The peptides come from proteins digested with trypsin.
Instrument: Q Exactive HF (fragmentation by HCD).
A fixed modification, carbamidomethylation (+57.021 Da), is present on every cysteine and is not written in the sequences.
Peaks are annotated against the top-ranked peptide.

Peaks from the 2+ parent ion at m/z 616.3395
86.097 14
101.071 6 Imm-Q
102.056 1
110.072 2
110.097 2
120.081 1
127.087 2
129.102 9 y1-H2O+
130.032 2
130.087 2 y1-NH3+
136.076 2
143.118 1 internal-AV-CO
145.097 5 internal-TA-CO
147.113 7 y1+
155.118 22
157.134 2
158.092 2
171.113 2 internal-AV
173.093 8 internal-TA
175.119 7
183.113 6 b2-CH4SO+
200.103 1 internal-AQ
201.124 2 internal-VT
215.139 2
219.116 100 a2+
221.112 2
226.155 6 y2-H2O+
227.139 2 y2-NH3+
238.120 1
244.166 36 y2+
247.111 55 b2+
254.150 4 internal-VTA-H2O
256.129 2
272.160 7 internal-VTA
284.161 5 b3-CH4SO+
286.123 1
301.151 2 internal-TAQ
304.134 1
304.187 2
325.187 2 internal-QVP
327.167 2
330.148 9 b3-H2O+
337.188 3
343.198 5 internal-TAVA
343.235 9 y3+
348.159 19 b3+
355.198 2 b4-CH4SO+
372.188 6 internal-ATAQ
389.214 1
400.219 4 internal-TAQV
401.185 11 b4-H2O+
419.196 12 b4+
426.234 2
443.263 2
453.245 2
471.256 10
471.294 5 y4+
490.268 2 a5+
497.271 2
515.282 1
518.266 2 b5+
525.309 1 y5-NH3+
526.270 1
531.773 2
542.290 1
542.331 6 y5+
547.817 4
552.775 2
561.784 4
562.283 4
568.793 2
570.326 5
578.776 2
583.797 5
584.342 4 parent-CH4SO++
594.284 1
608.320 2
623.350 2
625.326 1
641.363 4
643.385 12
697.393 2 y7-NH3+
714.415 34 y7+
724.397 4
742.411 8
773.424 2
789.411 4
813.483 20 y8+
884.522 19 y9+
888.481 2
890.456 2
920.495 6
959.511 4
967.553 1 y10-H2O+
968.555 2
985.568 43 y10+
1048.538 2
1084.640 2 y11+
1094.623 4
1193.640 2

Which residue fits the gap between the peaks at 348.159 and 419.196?
The gap comes to 71.037. The residue that fits is alanine (A), residue mass 71.037.

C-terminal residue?
Lysine, K.

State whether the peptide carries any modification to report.
Yes, record oxidation on M1.

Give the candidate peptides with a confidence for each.
#1 M(ox)VTAVATAQVPK [very strong]

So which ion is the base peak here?
m/z 219.116 corresponds to a2+, i.e. the first 2 residues (MV), charge 1+, minus CO.

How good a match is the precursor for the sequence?
The calculated m/z equals 616.3394; accordingly, the error equals +0.2 ppm.

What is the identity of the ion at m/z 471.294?
m/z 471.294 corresponds to y4+, i.e. the last 4 residues (QVPK), charge 1+.

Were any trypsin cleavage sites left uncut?
No, none.